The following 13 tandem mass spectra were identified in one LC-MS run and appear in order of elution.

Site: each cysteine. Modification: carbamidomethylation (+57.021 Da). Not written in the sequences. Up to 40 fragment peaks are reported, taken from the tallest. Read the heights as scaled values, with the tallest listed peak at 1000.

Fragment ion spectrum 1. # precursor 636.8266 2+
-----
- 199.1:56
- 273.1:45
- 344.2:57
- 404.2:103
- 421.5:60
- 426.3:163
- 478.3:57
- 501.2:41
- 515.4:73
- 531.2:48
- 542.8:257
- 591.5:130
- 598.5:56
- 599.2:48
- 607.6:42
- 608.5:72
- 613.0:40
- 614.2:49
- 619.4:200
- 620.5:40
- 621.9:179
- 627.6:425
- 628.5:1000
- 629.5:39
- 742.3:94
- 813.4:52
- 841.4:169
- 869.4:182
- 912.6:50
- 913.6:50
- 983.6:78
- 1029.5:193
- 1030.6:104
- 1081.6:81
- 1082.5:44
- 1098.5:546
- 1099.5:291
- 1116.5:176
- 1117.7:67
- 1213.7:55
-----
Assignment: RSPCLQVAADR
Conf.: 0.99
Mods: only the fixed ones
Precursor mass error: -1.4 ppm
Protein's organism: Trypanosoma brucei
Fragment annotation: 273.1 y2-NH3 | 344.2 y3-NH3 | 501.2 b4 | 515.4 y9++ | 531.2 y5 | 614.2 b5 | 627.6 precursor-H2O++ | 742.3 b6 | 813.4 a7 | 841.4 b7 | 912.6 b8 | 983.6 b9 | 1029.5 y9 | 1030.6 y9 iso1 | 1081.6 b10-NH3 | 1082.5 b10-NH3 iso1 | 1098.5 b10 | 1116.5 y10 | 1117.7 y10 iso1

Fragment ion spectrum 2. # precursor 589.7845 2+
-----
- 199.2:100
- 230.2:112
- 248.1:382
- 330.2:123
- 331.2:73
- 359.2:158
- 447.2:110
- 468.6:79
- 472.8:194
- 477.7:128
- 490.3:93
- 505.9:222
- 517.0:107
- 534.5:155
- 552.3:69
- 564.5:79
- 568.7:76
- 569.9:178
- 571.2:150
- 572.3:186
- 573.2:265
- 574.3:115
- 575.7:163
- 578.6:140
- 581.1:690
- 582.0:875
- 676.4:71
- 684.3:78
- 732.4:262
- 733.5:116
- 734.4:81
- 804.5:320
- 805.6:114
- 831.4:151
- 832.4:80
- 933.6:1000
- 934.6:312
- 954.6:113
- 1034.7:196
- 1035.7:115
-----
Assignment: FSLVCSNHSK
Conf.: 0.99
Mods: only the fixed ones
Precursor mass error: -0.5 ppm
Protein's organism: Trypanosoma brucei
Fragment annotation: 330.2 b3-H2O | 447.2 b4 | 472.8 y8++ | 572.3 y5 | 581.1 precursor-H2O++ | 676.4 b6-H2O | 732.4 y6 | 733.5 y6 iso1 | 831.4 y7 | 832.4 y7 iso1

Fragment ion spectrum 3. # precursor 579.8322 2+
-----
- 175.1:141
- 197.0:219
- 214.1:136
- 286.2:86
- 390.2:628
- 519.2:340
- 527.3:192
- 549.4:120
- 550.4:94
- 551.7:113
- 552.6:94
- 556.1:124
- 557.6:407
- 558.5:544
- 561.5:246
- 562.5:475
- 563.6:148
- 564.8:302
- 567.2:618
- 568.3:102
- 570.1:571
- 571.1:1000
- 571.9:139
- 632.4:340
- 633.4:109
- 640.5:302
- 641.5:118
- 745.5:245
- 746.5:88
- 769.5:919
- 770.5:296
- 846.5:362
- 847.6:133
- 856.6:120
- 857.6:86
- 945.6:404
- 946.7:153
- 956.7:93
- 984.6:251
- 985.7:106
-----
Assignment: GRVTLLESQR
Conf.: 0.99
Mods: none
Precursor mass error: -1.6 ppm
Protein's organism: Trypanosoma brucei
Fragment annotation: 175.1 y1 | 197.0 b2-NH3 | 214.1 b2 | 286.2 y2-NH3 | 390.2 y3 | 519.2 y4 | 527.3 b5 | 571.1 precursor-H2O++ | 632.4 y5 | 633.4 y5 iso1 | 640.5 b6 | 641.5 b6 iso1 | 745.5 y6 | 746.5 y6 iso1 | 769.5 b7 | 770.5 b7 iso1 | 846.5 y7 | 847.6 y7 iso1 | 856.6 b8 | 945.6 y8 | 946.7 y8 iso1 | 984.6 b9 | 985.7 b9 iso1

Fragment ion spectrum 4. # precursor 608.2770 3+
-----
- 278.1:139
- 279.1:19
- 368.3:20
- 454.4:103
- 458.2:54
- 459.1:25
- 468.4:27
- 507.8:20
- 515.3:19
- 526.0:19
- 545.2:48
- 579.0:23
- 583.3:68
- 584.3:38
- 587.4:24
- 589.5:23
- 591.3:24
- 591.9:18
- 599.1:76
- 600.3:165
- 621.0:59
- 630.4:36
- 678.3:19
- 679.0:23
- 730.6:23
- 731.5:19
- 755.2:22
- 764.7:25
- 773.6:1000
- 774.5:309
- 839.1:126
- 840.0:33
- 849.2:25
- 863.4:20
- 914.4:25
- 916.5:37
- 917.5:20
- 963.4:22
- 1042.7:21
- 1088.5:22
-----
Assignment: RVPDDFADGDRWDMK
Conf.: 0.99
Mods: none
Precursor mass error: -0.7 ppm
Protein's organism: Trypanosoma brucei
Fragment annotation: 278.1 y2 | 454.4 y7++ | 468.4 b4 | 583.3 b5 | 621.0 y10++ | 730.6 b6 | 773.6 b13++ | 839.1 b14++ | 916.5 b8 | 917.5 b8 iso1 | 1088.5 b10

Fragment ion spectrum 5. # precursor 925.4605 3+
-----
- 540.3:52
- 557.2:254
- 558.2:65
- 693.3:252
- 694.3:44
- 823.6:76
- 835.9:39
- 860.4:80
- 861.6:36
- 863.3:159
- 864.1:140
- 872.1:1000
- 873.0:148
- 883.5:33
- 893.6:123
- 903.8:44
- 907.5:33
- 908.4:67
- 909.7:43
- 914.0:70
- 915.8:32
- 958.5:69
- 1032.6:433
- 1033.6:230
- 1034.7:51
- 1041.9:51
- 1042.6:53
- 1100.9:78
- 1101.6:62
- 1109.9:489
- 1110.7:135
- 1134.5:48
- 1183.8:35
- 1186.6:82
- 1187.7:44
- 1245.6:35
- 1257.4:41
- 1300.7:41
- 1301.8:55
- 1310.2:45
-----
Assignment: REVGDSSELGVVRENDIPEGQVFSR
Conf.: 0.90
Mods: none
Precursor mass error: -1.2 ppm
Protein's organism: Trypanosoma brucei
Fragment annotation: 540.3 b5-NH3 | 557.2 b5 | 558.2 b5 iso1 | 693.3 y6 | 694.3 y6 iso1 | 823.6 y14++ | 860.4 b8 | 863.3 b16-H2O++ or b16-NH3++ | 872.1 b16++ | 1032.6 y9 | 1033.6 y9 iso1 | 1109.9 y20++ | 1183.8 b22++ | 1186.6 y22-H2O++

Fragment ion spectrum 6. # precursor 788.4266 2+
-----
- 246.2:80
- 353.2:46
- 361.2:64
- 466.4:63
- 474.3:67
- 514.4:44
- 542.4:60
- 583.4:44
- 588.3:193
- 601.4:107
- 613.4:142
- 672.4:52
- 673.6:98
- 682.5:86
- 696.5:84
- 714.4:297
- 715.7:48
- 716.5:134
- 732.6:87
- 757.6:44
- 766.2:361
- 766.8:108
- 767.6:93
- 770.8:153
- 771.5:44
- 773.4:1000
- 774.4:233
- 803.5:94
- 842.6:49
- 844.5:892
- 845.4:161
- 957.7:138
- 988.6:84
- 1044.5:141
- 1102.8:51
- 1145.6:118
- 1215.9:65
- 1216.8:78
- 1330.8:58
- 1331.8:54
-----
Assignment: VLFATSIAGQNLDAR
Conf.: 0.99
Mods: none
Precursor mass error: -1.9 ppm
Protein's organism: Trypanosoma brucei
Fragment annotation: 246.2 y2 | 361.2 y3 | 474.3 y4 | 514.4 b5-H2O | 588.3 y5 | 601.4 b6-H2O | 673.6 y13-H2O++ | 682.5 y13++ | 714.4 b7-H2O | 716.5 y6 | 732.6 b7 | 773.4 y7 | 774.4 y7 iso1 | 803.5 b8 | 842.6 b9-H2O | 844.5 y8 | 845.4 y8 iso1 | 957.7 y9 | 988.6 b10 | 1044.5 y10 | 1102.8 b11 | 1145.6 y11 | 1215.9 b12 | 1216.8 y12 | 1330.8 b13 | 1331.8 b13 iso1

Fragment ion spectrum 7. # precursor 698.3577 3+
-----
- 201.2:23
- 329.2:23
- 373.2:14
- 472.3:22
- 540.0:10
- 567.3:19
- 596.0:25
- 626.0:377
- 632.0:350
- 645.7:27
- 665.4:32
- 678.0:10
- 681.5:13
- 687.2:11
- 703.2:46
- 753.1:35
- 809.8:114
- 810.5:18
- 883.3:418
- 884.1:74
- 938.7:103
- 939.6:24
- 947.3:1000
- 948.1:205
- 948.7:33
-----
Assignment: TVQFNVDVWCAQQTLRK
Conf.: 0.90
Mods: only the fixed ones
Precursor mass error: -0.5 ppm
Protein's organism: Trypanosoma brucei
Fragment annotation: 201.2 b2 | 329.2 b3 | 596.0 y9++ | 632.0 y15+++ | 703.2 y11++ | 809.8 y13++ | 883.3 y14++ | 947.3 y15++

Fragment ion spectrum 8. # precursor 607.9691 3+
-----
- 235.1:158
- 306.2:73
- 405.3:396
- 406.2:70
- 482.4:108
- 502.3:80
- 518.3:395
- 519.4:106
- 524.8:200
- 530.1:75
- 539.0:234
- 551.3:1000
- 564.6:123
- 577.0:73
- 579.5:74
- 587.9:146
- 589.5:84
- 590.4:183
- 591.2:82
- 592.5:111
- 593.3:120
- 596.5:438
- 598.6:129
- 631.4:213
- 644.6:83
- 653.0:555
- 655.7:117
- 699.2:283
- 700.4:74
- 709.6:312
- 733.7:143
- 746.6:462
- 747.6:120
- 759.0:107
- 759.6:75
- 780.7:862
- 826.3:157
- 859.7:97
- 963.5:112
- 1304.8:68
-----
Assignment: DFYSNHQAIDLIVMR
Conf.: 0.99
Mods: none
Precursor mass error: -1.4 ppm
Protein's organism: Trypanosoma brucei
Fragment annotation: 235.1 a2 | 306.2 y2 | 405.3 y3 | 406.2 y3 iso1 | 482.4 b8++ | 518.3 y4 | 519.4 y4 iso1 | 539.0 b9++ | 589.5 y10-H2O++ | 596.5 b10++ | 598.6 y10++ | 631.4 y5 | 653.0 b11++ | 655.7 y11++ | 699.2 y12++ | 709.6 b12++ | 746.6 y6 | 747.6 y6 iso1 | 759.0 b13++ | 780.7 y13++ | 859.7 y7 | 963.5 b8 | 1304.8 b11

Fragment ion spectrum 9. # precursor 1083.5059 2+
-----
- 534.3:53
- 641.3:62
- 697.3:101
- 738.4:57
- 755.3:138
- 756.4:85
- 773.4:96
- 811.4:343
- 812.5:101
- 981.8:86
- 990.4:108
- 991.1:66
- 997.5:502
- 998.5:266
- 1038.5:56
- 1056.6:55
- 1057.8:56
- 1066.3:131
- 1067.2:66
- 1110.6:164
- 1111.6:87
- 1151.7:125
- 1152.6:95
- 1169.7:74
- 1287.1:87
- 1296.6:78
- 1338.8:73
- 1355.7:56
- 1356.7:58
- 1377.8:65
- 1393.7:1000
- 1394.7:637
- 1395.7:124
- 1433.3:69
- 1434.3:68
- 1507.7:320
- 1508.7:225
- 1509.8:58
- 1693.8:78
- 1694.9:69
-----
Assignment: SVQGTWNPWLWNYETER
Conf.: 0.99
Mods: none
Precursor mass error: +0.3 ppm
Protein's organism: Trypanosoma brucei
Fragment annotation: 534.3 y4 | 641.3 b6-H2O | 697.3 y5 | 755.3 b7-H2O | 773.4 b7 | 811.4 y6 | 812.5 y6 iso1 | 981.8 y15-H2O++ | 990.4 y15++ | 997.5 y7 | 998.5 y7 iso1 | 1038.5 b9-H2O | 1056.6 b9 | 1110.6 y8 | 1111.6 y8 iso1 | 1151.7 b10-H2O | 1169.7 b10 | 1296.6 y9 | 1355.7 b11 | 1356.7 b11 iso1 | 1393.7 y10 | 1394.7 y10 iso1 | 1507.7 y11 | 1508.7 y11 iso1 | 1693.8 y12 | 1694.9 y12 iso1

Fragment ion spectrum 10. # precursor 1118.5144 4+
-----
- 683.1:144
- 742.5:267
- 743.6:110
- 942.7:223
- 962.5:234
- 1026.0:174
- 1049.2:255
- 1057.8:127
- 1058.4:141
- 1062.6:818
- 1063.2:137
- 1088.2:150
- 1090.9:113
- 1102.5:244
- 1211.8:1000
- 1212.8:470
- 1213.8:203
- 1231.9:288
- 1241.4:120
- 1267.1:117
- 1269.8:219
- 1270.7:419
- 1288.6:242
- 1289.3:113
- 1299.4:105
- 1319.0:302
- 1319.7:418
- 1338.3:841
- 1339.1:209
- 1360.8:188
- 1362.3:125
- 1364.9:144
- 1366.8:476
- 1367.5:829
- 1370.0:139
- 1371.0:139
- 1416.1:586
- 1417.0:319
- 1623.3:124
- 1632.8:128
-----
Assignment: LLFSGFDDDDMACFVYPEHSSDAGKEVNIPGDSLPELQQK
Conf.: 0.90
Mods: only the fixed ones
Precursor mass error: -0.5 ppm
Protein's organism: Trypanosoma brucei
Fragment annotation: 742.5 y6 | 743.6 y6 iso1 | 942.7 y8 | 1049.2 y28+++ | 1057.8 y9 | 1063.2 y20++ | 1211.8 y11 | 1212.8 y11 iso1 | 1269.8 y34+++ | 1288.6 y24++ | 1319.0 y35+++ | 1319.7 b36+++ | 1360.8 y25-H2O++ or y37-H2O+++ | 1366.8 y37+++ | 1370.0 y25++ | 1416.1 y38+++

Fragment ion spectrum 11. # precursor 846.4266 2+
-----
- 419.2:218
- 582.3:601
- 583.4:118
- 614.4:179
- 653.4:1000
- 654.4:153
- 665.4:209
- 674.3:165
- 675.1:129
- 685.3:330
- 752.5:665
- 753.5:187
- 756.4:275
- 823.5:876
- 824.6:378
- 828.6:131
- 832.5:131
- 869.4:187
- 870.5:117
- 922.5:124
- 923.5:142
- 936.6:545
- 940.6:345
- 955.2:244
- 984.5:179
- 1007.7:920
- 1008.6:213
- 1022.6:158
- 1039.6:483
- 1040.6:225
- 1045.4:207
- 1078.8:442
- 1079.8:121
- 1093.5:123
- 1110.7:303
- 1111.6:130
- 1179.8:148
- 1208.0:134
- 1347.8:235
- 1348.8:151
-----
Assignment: NDDPATAALAVAYMLR
Conf.: 0.99
Mods: none
Precursor mass error: +2.2 ppm
Protein's organism: Trypanosoma brucei
Fragment annotation: 419.2 y3 | 582.3 y4 | 583.4 y4 iso1 | 614.4 b6 | 653.4 y5 | 654.4 y5 iso1 | 685.3 b7 | 752.5 y6 | 753.5 y6 iso1 | 756.4 b8 | 823.5 y7 | 824.6 y7 iso1 | 869.4 b9 | 870.5 b9 iso1 | 922.5 b10-H2O | 923.5 b10-NH3 | 936.6 y8 | 940.6 b10 | 1007.7 y9 | 1008.6 y9 iso1 | 1022.6 b11-NH3 | 1039.6 b11 | 1040.6 b11 iso1 | 1078.8 y10 | 1079.8 y10 iso1 | 1093.5 b12-NH3 | 1110.7 b12 | 1111.6 b12 iso1 | 1179.8 y11 | 1347.8 y13 | 1348.8 y13 iso1

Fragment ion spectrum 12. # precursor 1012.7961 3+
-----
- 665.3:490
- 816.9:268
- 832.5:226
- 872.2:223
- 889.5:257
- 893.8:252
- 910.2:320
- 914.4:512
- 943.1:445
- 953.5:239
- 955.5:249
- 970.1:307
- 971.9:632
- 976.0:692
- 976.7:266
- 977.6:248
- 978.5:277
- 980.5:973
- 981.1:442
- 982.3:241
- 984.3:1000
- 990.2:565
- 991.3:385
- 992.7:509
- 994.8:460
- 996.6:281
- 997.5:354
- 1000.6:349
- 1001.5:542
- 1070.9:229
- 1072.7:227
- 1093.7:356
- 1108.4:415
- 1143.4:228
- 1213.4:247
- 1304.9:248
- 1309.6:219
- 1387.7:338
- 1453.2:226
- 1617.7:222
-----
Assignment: QGTFDEAFTNYITEDPVTNDIFVDER
Conf.: 0.90
Mods: none
Precursor mass error: -0.3 ppm
Protein's organism: Trypanosoma brucei
Fragment annotation: 665.3 y5 | 893.8 y7 | 997.5 b9 | 1070.9 y18++ | 1072.7 b19++ | 1108.4 y9 | 1304.9 y11 | 1309.6 b23++ | 1387.7 b12 | 1617.7 b14

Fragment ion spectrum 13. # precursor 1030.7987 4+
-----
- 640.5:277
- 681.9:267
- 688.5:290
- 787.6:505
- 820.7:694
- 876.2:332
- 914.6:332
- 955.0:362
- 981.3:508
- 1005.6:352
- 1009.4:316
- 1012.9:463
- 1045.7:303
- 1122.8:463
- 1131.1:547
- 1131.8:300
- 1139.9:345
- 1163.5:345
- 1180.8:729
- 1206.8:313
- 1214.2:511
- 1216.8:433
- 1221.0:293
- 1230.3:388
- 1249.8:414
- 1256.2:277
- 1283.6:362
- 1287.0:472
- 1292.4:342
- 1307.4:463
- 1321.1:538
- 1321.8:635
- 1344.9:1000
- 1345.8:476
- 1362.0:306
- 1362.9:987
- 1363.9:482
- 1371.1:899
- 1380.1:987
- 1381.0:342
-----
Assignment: QSMQGLMPLLSLHADQPIGAGDVVLSVPYLSTLNAQTVR
Conf.: 0.90
Mods: none
Precursor mass error: +3.9 ppm
Protein's organism: Trypanosoma brucei
Fragment annotation: 681.9 y12++ | 688.5 y6 | 876.2 b16++ | 981.3 b18++ | 1009.4 b19++ | 1131.1 b22++ | 1180.8 b23++ | 1221.0 b24-H2O++ | 1230.3 b24++ | 1249.8 y24++ | 1287.0 b25++ | 1307.4 y25++ | 1362.9 y12 | 1363.9 y12 iso1 | 1380.1 b27++

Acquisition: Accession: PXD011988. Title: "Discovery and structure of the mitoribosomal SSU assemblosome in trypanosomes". Sample: Trypanosoma brucei brucei TREU927. Digestion was done with trypsin. Instrument used: LTQ Orbitrap Elite. Fragment m/z values are accurate only to about 0.5.